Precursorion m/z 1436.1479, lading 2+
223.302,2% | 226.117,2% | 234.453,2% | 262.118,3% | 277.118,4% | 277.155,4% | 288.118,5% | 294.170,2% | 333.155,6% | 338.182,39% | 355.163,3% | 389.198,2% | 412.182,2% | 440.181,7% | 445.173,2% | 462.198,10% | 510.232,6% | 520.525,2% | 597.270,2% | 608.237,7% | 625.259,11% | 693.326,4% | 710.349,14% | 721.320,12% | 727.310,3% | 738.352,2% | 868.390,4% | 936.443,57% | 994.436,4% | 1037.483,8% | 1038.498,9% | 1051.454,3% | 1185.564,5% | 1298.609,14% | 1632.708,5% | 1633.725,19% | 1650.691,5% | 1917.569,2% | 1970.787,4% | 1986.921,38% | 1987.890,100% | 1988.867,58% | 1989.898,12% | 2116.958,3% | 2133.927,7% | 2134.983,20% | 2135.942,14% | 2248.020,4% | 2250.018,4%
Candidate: ANFEYLFPQEGNYNFTPESLGDYR
Certainty: secure, 99%
Chemical formula: C132H179N31O42
Calculated monoisotopic mass: 2870.2824 Da
Error: -0.4 ppm
Intensity explained: 50%
Protein's organism: Nitrososphaera viennensis
Residues whose order the peaks leave open: A1-F3, P8-E10, G11-Y13, N14-F15, P17-E18, S19-L20, G21-D22, Y23-R24
Assigned peaks: 226.12 int. PQ | 262.12 int. NF | 277.12 int. FE | 277.16 int. YL | 333.16 b3 | 338.18 y2 | 355.16 int. PQE | 412.18 int. PQEG | 440.18 int. FEY | 445.17 b4-NH3 | 462.20 b4 | 510.23 y4 | 597.27 a5 | 608.24 b5-NH3 | 625.26 b5 | 693.33 y6-NH3 | 710.35 y6 | 721.32 b6-NH3 | 738.35 b6 | 868.39 b7-NH3 | 936.44 y8 | 1037.48 y9 | 1298.61 y11 | 1632.71 y14 | 1986.92 y17 | 2116.96 y18-NH3 | 2133.93 y18

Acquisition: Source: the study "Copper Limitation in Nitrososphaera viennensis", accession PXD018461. The sample was taken from Nitrososphaera viennensis EN76. The sample: strain: EN76; material: cells; treatment: copper limitation (TETA chelator); time: 13 days; extract: TRIzol protein extract. Digestion protease: trypsin. Instrument: Q Exactive Plus. Multiply charged fragments may be listed at their singly charged m/z, since the data were charge-deconvoluted.